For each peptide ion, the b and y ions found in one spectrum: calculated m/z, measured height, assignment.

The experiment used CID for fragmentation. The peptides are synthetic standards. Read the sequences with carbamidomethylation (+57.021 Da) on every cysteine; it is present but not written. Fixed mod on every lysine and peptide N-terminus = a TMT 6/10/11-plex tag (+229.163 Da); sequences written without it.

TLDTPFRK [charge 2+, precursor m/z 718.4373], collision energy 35
[559.329] 100 "b3", [877.546] 86 "y5", [439.276] 52 "y5^2", [376.276] 22 "y1", [660.377] 13 "b4", [1105.657] 12 "y7", [776.498] 11 "y4", [1060.599] 11 "b7", [331.218] 10 "b1", [679.445] 10 "y3"
[992.573] 7 "y6", [444.302] 6 "b2", [553.332] 6 "y7^2", [496.790] 4 "y6^2", [530.803] 4 "b7^2", [388.753] 2 "y4^2", [532.377] 2 "y2", [904.498] 2 "b6"

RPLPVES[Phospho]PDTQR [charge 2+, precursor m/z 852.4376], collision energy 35
[616.305] 100 "y5", [921.572] 91 "b6", [783.303] 86 "y6", [404.225] 70 "y3", [386.271] 67 "b1", [1300.650] 48 "b9", [1221.551] 39 "y10", [1318.604] 38 "y11", [765.382] 24 "b11^2", [596.408] 21 "b3"
[1108.467] 17 "y9", [792.529] 15 "b5", [303.178] 7 "y2", [1011.414] 6 "y8", [1529.756] 5 "b11", [1088.570] 4 "b7", [461.290] 3 "b6^2", [611.279] 3 "y10^2", [659.806] 3 "y11^2", [483.324] 2 "b2"
[519.252] 2 "y4", [593.315] 2 "b8^2", [912.346] 2 "y7", [506.211] 1 "y8^2", [693.461] 1 "b4", [701.352] 1 "b10^2", [1401.698] 1 "b10"

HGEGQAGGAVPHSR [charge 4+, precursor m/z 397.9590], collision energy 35
[497.749] 100 "b9^2", [496.263] 82 "y4", [462.230] 55 "b8^2", [248.635] 53 "y4^2", [369.690] 53 "b5^2", [389.195] 22 "y12^3", [390.709] 18 "y8^2", [426.228] 18 "y9^2", [547.283] 14 "b10^2", [405.209] 12 "b6^2"
[362.198] 11 "y7^2", [277.150] 10 "b3^2", [518.768] 10 "y11^2", [433.720] 8 "b7^2", [305.661] 7 "b4^2", [367.229] 7 "b1", [553.293] 6 "b3", [262.151] 5 "y2", [298.169] 5 "y5^2", [346.181] 5 "y11^3"
[175.119] 4 "y1", [443.228] 4 "b12^3", [472.239] 4 "b13^3", [610.315] 3 "b4", [200.109] 2 "y3^2", [327.174] 2 "y10^3", [333.688] 2 "y6^2", [424.251] 2 "b2", [490.257] 2 "y10^2", [595.331] 2 "y5"
[738.373] 2 "b5", [184.118] 1 "b1^2", [284.488] 1 "y9^3", [611.800] 1 "y13^2"

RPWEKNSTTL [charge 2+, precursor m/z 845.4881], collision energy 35
[1304.705] 100 "y9", [892.530] 51 "y6", [798.446] 49 "b4", [386.271] 41 "b1", [779.941] 39 "b9^2", [729.417] 35 "b8^2", [669.403] 24 "b3", [678.893] 22 "b7^2", [635.377] 20 "b6^2", [578.356] 12 "b5^2"
[652.856] 6 "y9^2", [1021.573] 6 "y7", [1155.704] 4 "b5", [1207.652] 2 "y8", [1269.747] 2 "b6"

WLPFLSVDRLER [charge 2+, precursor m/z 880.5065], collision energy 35
[793.451] 100 "b11^2", [1187.666] 100 "b8", [529.334] 63 "b2", [573.347] 62 "y4", [1585.894] 58 "b11", [416.250] 42 "b1", [417.246] 29 "y3", [1231.679] 27 "y10", [773.455] 19 "b4", [672.387] 12 "b9^2"
[886.539] 10 "b5", [1344.763] 10 "y11", [728.929] 6 "b10^2", [973.571] 6 "b6", [616.343] 4 "y10^2", [1072.639] 4 "b7", [1343.767] 4 "b9", [688.374] 2 "y5", [787.442] 2 "y6", [987.558] 2 "y8"

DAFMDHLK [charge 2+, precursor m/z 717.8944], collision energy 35
[809.370] 100 "b5", [626.419] 91 "y3", [376.276] 32 "y1", [489.360] 19 "y2", [345.197] 18 "b1", [946.429] 15 "b6", [694.343] 14 "b4", [1090.592] 14 "y7", [563.303] 13 "b3", [1059.513] 12 "b7"
[741.446] 10 "y4", [872.486] 10 "y5", [416.234] 9 "b2", [473.718] 8 "b6^2", [1019.555] 8 "y6", [545.799] 6 "y7^2", [530.260] 1 "b7^2"

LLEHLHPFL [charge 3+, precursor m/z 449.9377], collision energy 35
[486.795] 100 "b6^2", [608.856] 59 "b8^2", [376.223] 44 "y3", [835.524] 18 "b5", [361.724] 15 "b4^2", [535.321] 9 "b7^2", [585.381] 9 "b3", [279.170] 6 "y2", [382.216] 6 "y6^2", [418.266] 6 "b5^2"
[456.338] 3 "b2", [626.366] 3 "y5"